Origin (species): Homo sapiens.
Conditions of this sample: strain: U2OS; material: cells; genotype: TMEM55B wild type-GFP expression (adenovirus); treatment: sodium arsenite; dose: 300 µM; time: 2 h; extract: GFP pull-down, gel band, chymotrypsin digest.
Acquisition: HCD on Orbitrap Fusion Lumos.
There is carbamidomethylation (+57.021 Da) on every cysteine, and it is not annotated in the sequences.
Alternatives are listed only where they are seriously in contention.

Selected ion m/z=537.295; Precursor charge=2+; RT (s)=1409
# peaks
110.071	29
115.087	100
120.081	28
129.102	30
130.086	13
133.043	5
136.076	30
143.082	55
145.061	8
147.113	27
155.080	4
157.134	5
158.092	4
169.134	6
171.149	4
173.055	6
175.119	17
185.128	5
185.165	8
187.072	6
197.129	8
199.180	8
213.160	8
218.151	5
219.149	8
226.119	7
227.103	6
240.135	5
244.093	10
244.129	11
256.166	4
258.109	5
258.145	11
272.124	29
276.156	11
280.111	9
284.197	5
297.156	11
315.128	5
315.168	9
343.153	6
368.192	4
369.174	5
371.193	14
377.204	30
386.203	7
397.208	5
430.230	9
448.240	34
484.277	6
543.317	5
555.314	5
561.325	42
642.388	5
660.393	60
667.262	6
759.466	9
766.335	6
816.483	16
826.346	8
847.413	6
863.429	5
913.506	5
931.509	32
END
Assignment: AAN[Deamidated]GVVLATEK
Confidence: 99%
Other possibilities: none close
PTMs: deamidation on N3
Chemical formula: C46H80N12O17
Monoisotopic mass: 1072.5764 Da
Species: Homo sapiens
Neutral mass: 1072.575 Da
Interpreted peaks:
- a2, 115.087
- y6, 660.393
- b2, 143.082
- y5, 561.325
- y4, 448.240
- y9, 931.509
- y3, 377.204
- y1-H2O, 129.102
- internal N[Deamidated]GV, 272.124
- y1, 147.113
- y8, 816.483
- internal N[Deamidated]GVV, 371.193
- y1-NH3, 130.086
- y2-H2O, 258.145
- y2, 276.156
- internal AN[Deamidated]G, 244.093
- y7, 759.466
- y4-H2O, 430.230
- internal N[Deamidated]G-CO, 145.061
- internal VL, 213.160
- internal VL-CO, 185.165
- internal N[Deamidated]G, 173.055
- internal AN[Deamidated], 187.072
- y9-H2O, 913.506
- b3, 258.109
- internal LA, 185.128
- y5-H2O, 543.317
- internal VLA, 284.197
- internal LA-CO, 157.134
- y6-H2O, 642.388
- b4, 315.128
- internal GVV, 256.166